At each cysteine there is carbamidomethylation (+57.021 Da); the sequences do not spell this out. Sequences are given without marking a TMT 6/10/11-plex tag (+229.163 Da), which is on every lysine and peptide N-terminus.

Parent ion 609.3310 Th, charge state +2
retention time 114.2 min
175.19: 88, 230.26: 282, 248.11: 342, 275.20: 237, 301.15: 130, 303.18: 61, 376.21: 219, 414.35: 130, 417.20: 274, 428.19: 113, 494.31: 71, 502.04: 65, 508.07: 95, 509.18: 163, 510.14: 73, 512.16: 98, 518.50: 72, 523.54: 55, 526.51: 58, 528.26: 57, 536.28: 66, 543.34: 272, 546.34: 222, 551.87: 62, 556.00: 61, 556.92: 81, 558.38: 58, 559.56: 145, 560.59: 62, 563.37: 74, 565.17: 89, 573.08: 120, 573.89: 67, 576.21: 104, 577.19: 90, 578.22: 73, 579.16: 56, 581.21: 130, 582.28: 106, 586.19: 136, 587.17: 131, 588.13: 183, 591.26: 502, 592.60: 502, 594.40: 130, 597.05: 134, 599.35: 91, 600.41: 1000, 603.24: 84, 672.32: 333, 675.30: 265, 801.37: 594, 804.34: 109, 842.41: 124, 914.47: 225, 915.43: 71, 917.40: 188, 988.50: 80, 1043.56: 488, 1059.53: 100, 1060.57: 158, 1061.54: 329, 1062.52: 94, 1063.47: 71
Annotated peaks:
| m/z | ion |
|---|---|
| 175.19 | y1 |
| 301.15 | b1 |
| 414.35 | b2 |
| 417.20 | y3 |
| 528.26 | y4-H2O |
| 543.34 | b3 |
| 546.34 | y4 |
| 600.41 | prec-H2O^2 |
| 672.32 | b4 |
| 675.30 | y5 |
| 801.37 | b5 |
| 804.34 | y6 |
| 914.47 | b6 |
| 915.43 | b6 iso1 |
| 917.40 | y7 |
| 1043.56 | b7 |
Suggested sequence: ALEEELER 0.50; or ALEEEIER 0.50
Mass alone cannot separate the I and L versions.
Observed mass: 1216.647 Da

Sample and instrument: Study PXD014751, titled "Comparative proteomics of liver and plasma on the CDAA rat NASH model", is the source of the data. Source organism: Rattus norvegicus. Recorded for this sample: strain: Han Wistar (RjHan:WI); time: 12 weeks on diet; diet: CDAA and CSAA animals mixed in one TMT plex. Enzyme used for proteolysis: trypsin. Run on Orbitrap Fusion Lumos, fragmented with CID. Fragments were measured at unit resolution, so match them within 0.5 m/z.